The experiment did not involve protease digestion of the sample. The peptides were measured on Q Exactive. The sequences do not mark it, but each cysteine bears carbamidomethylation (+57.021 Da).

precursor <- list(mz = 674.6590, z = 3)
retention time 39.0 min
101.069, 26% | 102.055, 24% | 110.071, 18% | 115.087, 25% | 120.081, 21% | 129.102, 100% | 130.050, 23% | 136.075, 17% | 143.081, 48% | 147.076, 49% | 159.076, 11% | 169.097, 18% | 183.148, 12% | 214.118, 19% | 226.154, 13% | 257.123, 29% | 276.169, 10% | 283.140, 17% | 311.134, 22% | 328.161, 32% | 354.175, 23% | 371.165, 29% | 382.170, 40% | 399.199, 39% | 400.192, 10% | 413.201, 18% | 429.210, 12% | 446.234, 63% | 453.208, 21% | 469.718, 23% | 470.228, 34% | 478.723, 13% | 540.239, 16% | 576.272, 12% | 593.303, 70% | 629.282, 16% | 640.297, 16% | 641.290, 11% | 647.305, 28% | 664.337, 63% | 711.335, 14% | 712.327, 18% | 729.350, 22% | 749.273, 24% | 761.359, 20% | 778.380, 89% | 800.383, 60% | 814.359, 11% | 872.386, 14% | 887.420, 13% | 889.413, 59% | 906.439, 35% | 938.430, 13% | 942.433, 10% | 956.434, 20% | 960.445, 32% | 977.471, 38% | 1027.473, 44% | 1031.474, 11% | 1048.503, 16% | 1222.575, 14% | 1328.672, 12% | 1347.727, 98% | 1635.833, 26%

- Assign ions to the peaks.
  imm Q 101.069 | a2 115.087 | imm F 120.081 | y1-NH3 130.050 | b2 143.081 | y1 147.076 | internal AS 159.076 | b3 214.118 | internal AAN 257.123 | internal FK 276.169 | b4-NH3 311.134 | b4 328.161 | b5-NH3 382.170 | b5 399.199 | y4-NH3 429.210 | y4 446.234 | b6-NH3 453.208 | b6 470.228 | b7-NH3 540.239 | y5-NH3 576.272 | y5 593.303 | b8-H2O 640.297 | b8-NH3 641.290 | y13^2+ 647.305 | y6 664.337 | b9-H2O 711.335 | b9-NH3 712.327 | b9 729.350 | y7-NH3 761.359 | y7 778.380 | b10 800.383 | b11 887.420 | y8-NH3 889.413 | y8 906.439 | b12-H2O 956.434 | y9-NH3 960.445 | y9 977.471 | b13-H2O 1027.473 | y10-NH3 1031.474 | y10 1048.503 | y12 1222.575

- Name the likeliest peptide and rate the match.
  AAANAASTAASSAAQNAFKGNQ [very strong, 99%]